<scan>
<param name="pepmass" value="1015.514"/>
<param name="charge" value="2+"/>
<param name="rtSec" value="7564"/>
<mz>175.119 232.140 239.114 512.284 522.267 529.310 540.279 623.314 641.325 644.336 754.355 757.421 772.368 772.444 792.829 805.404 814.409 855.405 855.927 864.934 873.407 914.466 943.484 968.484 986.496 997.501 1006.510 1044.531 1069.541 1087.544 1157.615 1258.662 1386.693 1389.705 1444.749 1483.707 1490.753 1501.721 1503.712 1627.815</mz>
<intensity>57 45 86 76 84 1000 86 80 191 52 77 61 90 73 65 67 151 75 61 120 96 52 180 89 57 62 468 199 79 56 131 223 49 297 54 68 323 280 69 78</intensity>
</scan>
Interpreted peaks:
- 175.12: y(1)+ +R
- 232.14: y(2)+ +G
- 529.31: y(5)+ +PVT
- 644.34: y(6)+ +D
- 757.42: y(7)+ +I
- 943.48: y(9)+ +GE
- 1044.53: y(10)+ +T
- 1157.62: y(11)+ +L
- 1258.66: y(12)+ +T
- 1389.71: y(13)+ +M
- 1490.75: y(14)+ +T
- 1627.82: y(15)+ +H
- 814.41: y(15)++
- 864.93: y(16)++ +T
- 914.47: y(17)++ +V
- 540.28: b(5)+
- 641.33: b(6)+ +T
- 772.37: b(7)+ +M
- 873.41: b(8)+ +T
- 986.50: b(9)+ +L
- 1087.54: b(10)+ +T
- 1386.69: b(13)+ +GEI
- 1501.72: b(14)+ +D
- 512.28: y(5)-NH3+
- 805.40: y(15)-H2O++
- 855.93: y(16)-H2O++
- 522.27: b(5)-H2O+
- 623.31: b(6)-H2O+
- 754.36: b(7)-H2O+
- 855.41: b(8)-H2O+
- 968.48: b(9)-H2O+
- 1069.54: b(10)-H2O+
- 1483.71: b(14)-H2O+
- 1006.51: precursor-H2O++
- 239.11: internal-TH
Peptide matches:
#1 TTVTHTMTLTGEIDPVTGR	99%
Monoisotopic mass: 2029.0150 Da
Backbone bonds with an ion: 14 of 18
Protein: Protein 4.1 homolog (cora, Q9V8R9)
Species: Drosophila melanogaster
Measured neutral mass: 2029.013 Da

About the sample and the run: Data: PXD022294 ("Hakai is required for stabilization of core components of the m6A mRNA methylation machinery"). Sample source (organism): Drosophila melanogaster. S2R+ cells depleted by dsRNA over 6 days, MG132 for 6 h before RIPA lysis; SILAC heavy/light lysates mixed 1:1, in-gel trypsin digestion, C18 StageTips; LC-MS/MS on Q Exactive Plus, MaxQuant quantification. The sample was digested using trypsin. Instrument: Q Exactive Plus, HCD.